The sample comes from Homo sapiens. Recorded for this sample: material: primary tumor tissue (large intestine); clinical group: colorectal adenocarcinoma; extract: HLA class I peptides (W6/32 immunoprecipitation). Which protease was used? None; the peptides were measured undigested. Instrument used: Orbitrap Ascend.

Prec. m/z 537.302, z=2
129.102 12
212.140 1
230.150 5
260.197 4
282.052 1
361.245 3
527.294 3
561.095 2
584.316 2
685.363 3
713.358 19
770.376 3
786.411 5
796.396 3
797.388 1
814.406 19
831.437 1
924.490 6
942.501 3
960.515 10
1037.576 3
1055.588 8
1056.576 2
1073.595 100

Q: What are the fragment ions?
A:
260.197  y2+
361.245  y3+
527.294  b4+
584.316  b5+
685.363  a6+
713.358  b6+
786.411  a7+
796.396  b7-H2O+
814.406  b7+
924.490  b8-H2O+
942.501  b8+
1073.595  precursor+

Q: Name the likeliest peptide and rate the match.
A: {"RELQGETKL": 0.99}

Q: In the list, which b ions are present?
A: b4, b5, b6, b7 and b8.